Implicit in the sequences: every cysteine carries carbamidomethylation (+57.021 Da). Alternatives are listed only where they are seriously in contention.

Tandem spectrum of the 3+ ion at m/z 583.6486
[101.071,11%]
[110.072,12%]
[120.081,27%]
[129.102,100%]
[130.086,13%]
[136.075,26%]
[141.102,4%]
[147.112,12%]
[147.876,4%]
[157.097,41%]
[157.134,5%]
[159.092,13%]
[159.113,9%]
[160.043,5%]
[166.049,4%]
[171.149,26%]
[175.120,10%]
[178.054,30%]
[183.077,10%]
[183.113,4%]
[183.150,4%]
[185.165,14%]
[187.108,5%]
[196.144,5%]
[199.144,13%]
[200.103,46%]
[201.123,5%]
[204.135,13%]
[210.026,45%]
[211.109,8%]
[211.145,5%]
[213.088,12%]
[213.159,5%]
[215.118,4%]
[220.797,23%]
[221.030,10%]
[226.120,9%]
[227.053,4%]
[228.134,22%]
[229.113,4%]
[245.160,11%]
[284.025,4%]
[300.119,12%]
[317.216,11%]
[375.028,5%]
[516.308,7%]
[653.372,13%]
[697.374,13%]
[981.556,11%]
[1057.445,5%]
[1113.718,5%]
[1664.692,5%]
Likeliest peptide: GVAQPDSLTNLHAQLGK
Conf.: high
Not ruled out: none in contention
Mods: none
Calculated monoisotopic mass: 1747.9217 Da
Share of listed intensity explained: 42%
Backbone bonds with an ion: 9 of 16
Observed mass: 1747.924 Da
Residues whose order the peaks leave open: G1-V2, P5-L8, T9-L11, A13-Q14
Fragment assignments:
- y1, 147.112
- y2, 204.135
- y3, 317.216
- y3(2+), 159.113
- y5, 516.308
- y6, 653.372
- y9, 981.556
- y13(2+), 697.374
- b2, 157.097
- b3, 228.134
- y1-17, 130.086
- y2-17, 187.108
- a2, 129.102
- internal-PDS, 300.119
- immonium Q, 101.071
- immonium H, 110.072

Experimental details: Proteolysis was carried out with trypsin. Data acquired on Orbitrap Fusion. The software merged each recognised isotope cluster into one peak at charge 1.